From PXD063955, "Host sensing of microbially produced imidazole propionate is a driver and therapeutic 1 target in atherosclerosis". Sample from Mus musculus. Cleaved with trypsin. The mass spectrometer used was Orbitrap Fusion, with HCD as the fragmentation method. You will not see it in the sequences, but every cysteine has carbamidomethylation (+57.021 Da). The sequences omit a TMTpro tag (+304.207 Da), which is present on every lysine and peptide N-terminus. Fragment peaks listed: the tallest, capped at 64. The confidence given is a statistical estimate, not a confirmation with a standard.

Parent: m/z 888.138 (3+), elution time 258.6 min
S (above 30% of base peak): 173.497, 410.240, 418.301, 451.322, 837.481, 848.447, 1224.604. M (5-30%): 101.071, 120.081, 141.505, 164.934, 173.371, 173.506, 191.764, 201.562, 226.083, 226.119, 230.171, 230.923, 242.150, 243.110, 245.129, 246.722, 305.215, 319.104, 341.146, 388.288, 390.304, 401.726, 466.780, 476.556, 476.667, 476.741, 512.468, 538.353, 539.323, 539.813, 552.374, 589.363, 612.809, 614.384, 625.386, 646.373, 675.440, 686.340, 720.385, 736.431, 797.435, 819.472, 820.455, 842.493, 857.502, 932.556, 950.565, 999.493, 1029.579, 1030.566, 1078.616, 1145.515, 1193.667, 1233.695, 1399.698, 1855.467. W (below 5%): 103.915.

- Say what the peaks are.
  451.322 y1 +K, 538.353 y2 +S, 625.386 y3 +S, 797.435 y5 +GD, 999.493 y7 +SD, 1224.604 y9 +PQ, 612.809 y9^2, 686.340 y10^2 +F, 418.301 b1 +I, 589.363 b3 +GN, 736.431 b4 +F, 837.481 b5 +T, 950.565 b6 +I, 1078.616 b7 +Q, 819.472 b5-18, 820.455 b5-17, 932.556 b6-18, 390.304 a1, 226.119 internal-PQ, 242.150 internal-IQ, 243.110 internal-QN, 245.129 internal-FP, 101.071 immonium Q, 120.081 immonium F, 305.215 intact tag

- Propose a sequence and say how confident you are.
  {"IGNFTIQNVFPQSDGDSSK": "very high"}

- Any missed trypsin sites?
  No missed cleavages.

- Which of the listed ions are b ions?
  b1, b3, b4, b5, b6 and b7.